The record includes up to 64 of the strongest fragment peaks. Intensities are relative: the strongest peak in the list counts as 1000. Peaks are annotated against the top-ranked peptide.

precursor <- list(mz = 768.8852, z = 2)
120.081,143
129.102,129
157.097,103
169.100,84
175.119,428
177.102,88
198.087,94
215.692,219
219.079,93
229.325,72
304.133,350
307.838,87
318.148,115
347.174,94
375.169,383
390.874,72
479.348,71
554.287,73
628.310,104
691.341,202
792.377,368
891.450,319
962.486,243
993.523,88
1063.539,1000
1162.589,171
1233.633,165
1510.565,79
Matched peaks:
175.119: y1 +R
691.341: y7
792.377: y8 +T
891.450: y9 +V
962.486: y10 +A
1063.539: y11 +T
1162.589: y12 +V
1233.633: y13 +A
157.097: b2 +GV
304.133: b3 +M[Oxidation]
375.169: b4 +A
628.310: b7-H2O
129.102: a2
347.174: a4
219.079: internal M[Oxidation]A
318.148: internal VM[Oxidation]A
Call: GVM[Oxidation]AVTAVTATAASDR (almost certain, 99%)
Modifications: oxidation on M3; Calculated monoisotopic mass: 1535.7614 Da; Precursor error: -3.6 ppm; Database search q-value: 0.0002; Source protein: Hepatoma-derived growth factor-related protein 2 (HDGFL2, Q7Z4V5); Protein positions: 124-139; Taxon: Homo sapiens; Precursor neutral mass: 1535.756 Da; Residues the ladder does not order: G1-V2, A10-D15

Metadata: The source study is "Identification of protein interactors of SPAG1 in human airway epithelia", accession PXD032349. Species: Homo sapiens. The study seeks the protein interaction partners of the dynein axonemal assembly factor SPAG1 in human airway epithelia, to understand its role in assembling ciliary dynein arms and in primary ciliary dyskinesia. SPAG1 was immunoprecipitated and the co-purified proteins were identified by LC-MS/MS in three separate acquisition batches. Digestion of the proteins employed trypsin. Fragmentation by HCD; spectra measured on Q Exactive HF.